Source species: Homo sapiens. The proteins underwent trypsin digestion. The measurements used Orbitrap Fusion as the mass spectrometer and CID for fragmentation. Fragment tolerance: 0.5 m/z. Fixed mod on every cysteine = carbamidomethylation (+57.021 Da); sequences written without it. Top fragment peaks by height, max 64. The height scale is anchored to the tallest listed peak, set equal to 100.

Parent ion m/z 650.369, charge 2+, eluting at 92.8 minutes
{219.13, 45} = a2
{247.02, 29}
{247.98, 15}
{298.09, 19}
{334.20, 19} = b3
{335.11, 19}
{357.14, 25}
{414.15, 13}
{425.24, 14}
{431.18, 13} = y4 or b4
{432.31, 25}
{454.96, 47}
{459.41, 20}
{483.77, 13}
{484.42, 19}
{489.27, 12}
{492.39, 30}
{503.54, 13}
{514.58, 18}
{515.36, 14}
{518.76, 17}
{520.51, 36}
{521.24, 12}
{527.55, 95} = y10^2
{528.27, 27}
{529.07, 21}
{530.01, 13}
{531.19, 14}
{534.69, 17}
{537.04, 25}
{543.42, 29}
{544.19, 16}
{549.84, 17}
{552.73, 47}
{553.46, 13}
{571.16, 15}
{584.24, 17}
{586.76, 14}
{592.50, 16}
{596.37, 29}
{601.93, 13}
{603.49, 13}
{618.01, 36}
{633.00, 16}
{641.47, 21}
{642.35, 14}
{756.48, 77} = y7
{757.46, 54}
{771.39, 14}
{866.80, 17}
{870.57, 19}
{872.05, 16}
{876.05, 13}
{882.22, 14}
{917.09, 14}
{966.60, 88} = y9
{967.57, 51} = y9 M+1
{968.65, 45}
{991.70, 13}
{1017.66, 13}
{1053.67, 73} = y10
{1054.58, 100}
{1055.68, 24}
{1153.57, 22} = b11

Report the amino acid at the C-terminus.
Residue: lysine (K).

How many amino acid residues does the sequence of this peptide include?
It contains 12 residues.

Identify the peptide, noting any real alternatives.
FVSPLPDIVGQK (99%)

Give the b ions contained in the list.
b3 and b11.

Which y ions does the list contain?
y7, y9 and y10.